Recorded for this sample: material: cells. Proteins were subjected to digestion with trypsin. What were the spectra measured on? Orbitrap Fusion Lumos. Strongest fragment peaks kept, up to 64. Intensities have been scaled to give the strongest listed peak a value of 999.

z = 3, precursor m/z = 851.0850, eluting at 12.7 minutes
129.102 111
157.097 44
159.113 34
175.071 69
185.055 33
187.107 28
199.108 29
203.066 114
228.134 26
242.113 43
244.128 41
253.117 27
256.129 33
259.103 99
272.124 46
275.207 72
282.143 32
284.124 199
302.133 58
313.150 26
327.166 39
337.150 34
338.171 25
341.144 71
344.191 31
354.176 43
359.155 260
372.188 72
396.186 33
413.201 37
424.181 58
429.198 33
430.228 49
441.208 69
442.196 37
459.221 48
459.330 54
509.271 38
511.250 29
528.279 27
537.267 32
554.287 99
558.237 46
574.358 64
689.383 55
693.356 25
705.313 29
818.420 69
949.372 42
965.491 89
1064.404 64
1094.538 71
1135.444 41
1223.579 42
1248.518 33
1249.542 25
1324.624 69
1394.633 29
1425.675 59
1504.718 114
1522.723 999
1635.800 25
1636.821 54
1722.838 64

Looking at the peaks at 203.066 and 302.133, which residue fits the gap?
A gap of 99.067 fits valine (V), residue mass 99.068.

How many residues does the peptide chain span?
The peptide is 24 residues long.

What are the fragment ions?
275.207 = y2, 459.330 = y4, 574.358 = y5, 689.383 = y6, 818.420 = y7, 965.491 = y8, 1094.538 = y9, 1223.579 = y10, 1324.624 = y11, 1425.675 = y12, 1522.723 = y13, 1635.800 = y14, 1722.838 = y15, 203.066 = b2, 302.133 = b3, 359.155 = b4, 129.102 = y1-H2O, 1504.718 = y13-H2O, 185.055 = b2-H2O, 284.124 = b3-H2O, 341.144 = b4-H2O, 175.071 = a2, 157.097 = int VG, 159.113 = int SV-CO, 187.107 = int SV, 199.108 = int PT, 228.134 = int NL, 244.128 = int SVG, 259.103 = int SGN, 372.188 = int SGNL, 429.198 = int PTTE, 558.237 = int PTTEE

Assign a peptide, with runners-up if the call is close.
DSVGVSGNLSLPTTEEFEDDAIKK
Match probability: 99%

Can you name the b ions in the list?
b2, b3 and b4.